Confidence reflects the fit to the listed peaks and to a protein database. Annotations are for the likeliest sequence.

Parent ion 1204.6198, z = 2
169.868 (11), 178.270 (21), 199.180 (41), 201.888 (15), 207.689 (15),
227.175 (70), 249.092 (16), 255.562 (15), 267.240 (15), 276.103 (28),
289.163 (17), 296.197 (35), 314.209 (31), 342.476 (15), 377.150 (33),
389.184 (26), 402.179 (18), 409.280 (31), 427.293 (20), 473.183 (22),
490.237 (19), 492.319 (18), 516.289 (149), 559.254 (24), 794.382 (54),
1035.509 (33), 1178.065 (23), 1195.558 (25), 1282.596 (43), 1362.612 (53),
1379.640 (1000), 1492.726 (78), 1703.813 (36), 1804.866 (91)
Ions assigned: y2 +NR at 289.163; y4 +NI at 516.289; y6 +YD at 794.382; y9 +C[Carbamidomethyl]QI at 1195.558; y10 +S at 1282.596; y11 +P at 1379.640; y12 +I at 1492.726; b2 +LL at 227.175; b4 +LS at 427.293; y11-NH3 at 1362.612; y14-CH4SO at 1703.813; y15-CH4SO at 1804.866; b4-H2O at 409.280; a2 at 199.180; int(TM[Oxidation]) at 249.092; int(M[Oxidation]Q) at 276.103; int(LLS-H2O) at 296.197; int(LLS) at 314.209; int(TM[Oxidation]Q) at 377.150; int(M[Oxidation]QI) at 389.184; int(C[Carbamidomethyl]QI) at 402.179; int(PSC[Carbamidomethyl]Q) at 473.183; int(LTM[Oxidation]Q) at 490.237
Sequence: LLLSLTM[Oxidation]QIPSC[Carbamidomethyl]QIYDNINR - very likely, 95%
Chemical formula: C104H174N28O33S2 | Monoisotopic mass: 2407.2240 Da | Mass error: +0.5 ppm | Matched intensity: 90% | Order taken from the database: L3-S4, L5-Q8, C12-I14, Y15-D16, N17-I18, N19-R20

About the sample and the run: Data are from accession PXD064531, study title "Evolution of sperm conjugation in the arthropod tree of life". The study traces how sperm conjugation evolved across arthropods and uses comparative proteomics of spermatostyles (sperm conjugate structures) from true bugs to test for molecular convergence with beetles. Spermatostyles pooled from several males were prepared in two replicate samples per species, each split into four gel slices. Spermatostyles microdissected from seminal vesicles, sperm removed, solubilised in Laemmli buffer, separated by SDS-PAGE into 4 slices, in-gel trypsin digestion; nanoLC C18 90 min gradient on Orbitrap Fusion Lumos, data-dependent top-20 CID MS/MS. Enzymatic digestion was performed using trypsin. Spectrometer: Orbitrap Fusion Lumos.